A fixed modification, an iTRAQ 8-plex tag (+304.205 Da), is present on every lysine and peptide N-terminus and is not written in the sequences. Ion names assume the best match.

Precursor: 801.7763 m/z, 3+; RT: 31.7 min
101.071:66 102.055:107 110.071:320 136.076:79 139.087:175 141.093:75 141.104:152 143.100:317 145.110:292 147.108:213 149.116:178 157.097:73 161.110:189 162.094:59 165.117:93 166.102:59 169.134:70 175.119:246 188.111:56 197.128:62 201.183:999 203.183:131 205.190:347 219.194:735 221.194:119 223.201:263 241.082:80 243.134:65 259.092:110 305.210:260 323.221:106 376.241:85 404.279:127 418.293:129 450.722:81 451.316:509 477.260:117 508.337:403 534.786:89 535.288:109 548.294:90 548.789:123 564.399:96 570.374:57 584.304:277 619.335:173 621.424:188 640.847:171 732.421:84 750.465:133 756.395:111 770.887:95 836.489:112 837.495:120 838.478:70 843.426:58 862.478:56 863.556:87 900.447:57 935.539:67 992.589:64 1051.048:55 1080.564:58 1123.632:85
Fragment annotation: [(451.316, "y1"), (508.337, "y2"), (110.071, "imm(H)"), (584.304, "b10^2+"), (305.210, "tag ion"), (621.424, "y3"), (619.335, "b4"), (640.847, "b11^2+"), (750.465, "y4"), (548.789, "b9^2+"), (477.260, "b2"), (756.395, "b5"), (102.055, "imm(E)"), (770.887, "b13^2+"), (548.294, "b3"), (863.556, "y5"), (1123.632, "y7"), (450.722, "b7^2+"), (992.589, "y6"), (843.426, "b6"), (900.447, "b7")]
Rank 1: GDAAHSGPVALMELELGK (prob. 99%)
Elemental formula: C91[13C]14H175N27[15N]2O32S
Calculated monoisotopic mass: 2402.3089 Da
Precursor mass error: -0.8 ppm
Explained intensity: 34%
Backbone bonds with an ion: 15 of 17
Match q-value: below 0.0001
Source protein: COMM domain-containing protein 1 (A0A3Q1GP83)
Location: 135-152
Measured neutral mass: 2402.307 Da

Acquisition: Taxon: Acanthochromis polyacanthus. The study examines how elevated CO2 (short-term, long-term developmental and inter-generational exposure) affects the brain proteome of 5-week-old juvenile spiny damselfish whose parents were either behaviourally sensitive or tolerant to elevated CO2. Pools of three brains per treatment and parental phenotype were labelled with iTRAQ 8-plex, giving two experiments (two family lines) each mixing four CO2 treatments for two parental phenotypes. Conditions of this sample: material: whole brain; time: juvenile, 5 weeks old; extract: protein, tryptic peptides, SCX fractionated; mixed channels: control and elevated CO2 (short-term, long-term, inter-generational) for sensitive and tolerant parental phenotypes. The sample was digested using trypsin. Source instrument: Q Exactive HF.